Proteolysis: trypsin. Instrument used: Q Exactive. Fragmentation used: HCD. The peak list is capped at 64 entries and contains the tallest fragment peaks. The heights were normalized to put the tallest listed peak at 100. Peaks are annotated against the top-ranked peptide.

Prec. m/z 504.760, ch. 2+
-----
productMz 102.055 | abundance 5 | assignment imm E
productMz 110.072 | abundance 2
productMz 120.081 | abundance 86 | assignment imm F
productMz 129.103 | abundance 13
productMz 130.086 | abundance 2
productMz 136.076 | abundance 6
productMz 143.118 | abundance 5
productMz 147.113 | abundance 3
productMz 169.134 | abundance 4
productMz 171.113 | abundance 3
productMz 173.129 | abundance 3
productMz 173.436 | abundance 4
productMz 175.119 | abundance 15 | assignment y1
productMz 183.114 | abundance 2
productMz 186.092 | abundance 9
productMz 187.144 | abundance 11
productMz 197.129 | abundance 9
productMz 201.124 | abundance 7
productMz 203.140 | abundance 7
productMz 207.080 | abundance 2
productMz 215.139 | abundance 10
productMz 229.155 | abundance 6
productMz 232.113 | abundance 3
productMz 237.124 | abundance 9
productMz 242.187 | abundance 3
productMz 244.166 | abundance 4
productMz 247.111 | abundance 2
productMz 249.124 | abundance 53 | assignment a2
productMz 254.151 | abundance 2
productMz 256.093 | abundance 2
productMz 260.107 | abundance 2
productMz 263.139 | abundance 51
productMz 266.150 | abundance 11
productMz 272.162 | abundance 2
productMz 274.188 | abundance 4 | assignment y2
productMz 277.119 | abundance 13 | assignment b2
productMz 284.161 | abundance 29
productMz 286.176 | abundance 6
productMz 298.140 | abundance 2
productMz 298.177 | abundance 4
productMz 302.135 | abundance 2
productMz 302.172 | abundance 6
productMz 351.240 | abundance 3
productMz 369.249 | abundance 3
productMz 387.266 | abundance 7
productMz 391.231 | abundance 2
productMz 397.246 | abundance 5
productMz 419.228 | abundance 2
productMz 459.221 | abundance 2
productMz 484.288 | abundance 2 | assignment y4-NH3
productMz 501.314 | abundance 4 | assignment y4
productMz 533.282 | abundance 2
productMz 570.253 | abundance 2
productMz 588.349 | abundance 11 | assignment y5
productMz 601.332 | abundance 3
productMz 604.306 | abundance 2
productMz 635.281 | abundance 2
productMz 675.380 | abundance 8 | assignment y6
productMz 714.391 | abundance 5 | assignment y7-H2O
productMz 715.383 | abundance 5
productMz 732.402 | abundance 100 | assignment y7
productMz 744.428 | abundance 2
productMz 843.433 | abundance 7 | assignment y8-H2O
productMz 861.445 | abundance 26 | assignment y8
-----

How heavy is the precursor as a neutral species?
That works out to 1007.505 Da: (m/z − 1.00728) × 2.

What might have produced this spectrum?
FEGSSNLVR
Confidence: 99%
Other possibilities: none

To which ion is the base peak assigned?
m/z 732.402 represents y7, namely the last 7 residues (GSSNLVR), charge 1+.

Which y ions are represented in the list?
y1, y2, y4, y5, y6, y7 and y8.

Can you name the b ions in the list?
b2.